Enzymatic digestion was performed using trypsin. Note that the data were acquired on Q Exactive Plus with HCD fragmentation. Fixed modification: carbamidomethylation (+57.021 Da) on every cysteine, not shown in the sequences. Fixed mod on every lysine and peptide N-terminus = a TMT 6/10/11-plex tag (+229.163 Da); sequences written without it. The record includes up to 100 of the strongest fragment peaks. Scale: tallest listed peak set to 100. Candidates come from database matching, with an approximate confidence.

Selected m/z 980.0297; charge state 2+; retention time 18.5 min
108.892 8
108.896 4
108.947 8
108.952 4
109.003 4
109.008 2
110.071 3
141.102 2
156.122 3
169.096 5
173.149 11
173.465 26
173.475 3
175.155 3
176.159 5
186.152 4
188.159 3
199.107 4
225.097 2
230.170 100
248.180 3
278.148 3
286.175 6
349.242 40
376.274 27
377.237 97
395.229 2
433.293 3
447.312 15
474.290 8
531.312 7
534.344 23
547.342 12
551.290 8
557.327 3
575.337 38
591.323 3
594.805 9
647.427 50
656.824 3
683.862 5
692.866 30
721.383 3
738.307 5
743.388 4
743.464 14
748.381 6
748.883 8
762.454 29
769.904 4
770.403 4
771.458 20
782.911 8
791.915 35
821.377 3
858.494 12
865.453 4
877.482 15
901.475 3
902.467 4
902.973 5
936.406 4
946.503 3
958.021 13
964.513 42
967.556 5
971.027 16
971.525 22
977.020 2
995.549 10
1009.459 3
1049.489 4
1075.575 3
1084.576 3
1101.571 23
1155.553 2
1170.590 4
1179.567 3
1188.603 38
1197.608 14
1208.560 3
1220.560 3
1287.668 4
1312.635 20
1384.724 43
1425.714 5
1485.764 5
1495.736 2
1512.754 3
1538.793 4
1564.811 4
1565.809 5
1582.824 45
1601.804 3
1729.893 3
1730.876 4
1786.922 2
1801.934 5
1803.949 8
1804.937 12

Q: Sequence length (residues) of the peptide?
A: Residues: 14.

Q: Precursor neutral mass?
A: 1958.045 Da; that is (m/z − 1.00728) times 2.

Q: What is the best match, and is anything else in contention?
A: FPTPVSHSDDLSAK
How sure: confident, 99%

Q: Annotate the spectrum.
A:
110.07  Imm-H
199.11  int(PT)
225.10  int(SH)
230.17  whole tag
349.24  a1
376.27  y1
377.24  b1
395.23  int(PTPV)
447.31  y2
474.29  b2
534.34  y3
547.34  a3
551.29  y8++
557.33  b3-H2O
575.34  b3
594.81  y9++
647.43  y4
656.82  b10++
683.86  y11-H2O++
692.87  y11++
743.39  y12++
743.46  a5
762.45  y5
771.46  b5
782.91  y13-H2O++
791.92  y13++
858.49  b6
877.48  y6
946.50  y7-H2O
964.51  y7
967.56  a7
971.03  parent-H2O++
971.53  parent-NH3++
995.55  b7
1101.57  y8
1170.59  y9-H2O
1188.60  y9
1197.61  b9
1287.67  y10
1312.64  b10
1384.72  y11
1425.71  b11
1485.76  y12
1512.75  b12
1564.81  y13-H2O
1565.81  y13-H2O iso1
1582.82  y13

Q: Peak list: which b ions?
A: b1, b2, b3, b5, b6, b7, b9, b10, b11 and b12.

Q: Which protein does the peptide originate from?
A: Ribosomal protein (CTHT_0023560, G0S4Z9, Chaetomium thermophilum), residues 134 to 147.

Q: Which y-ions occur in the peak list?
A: y1, y2, y3, y4, y5, y6, y7, y8, y9, y10, y11, y12 and y13.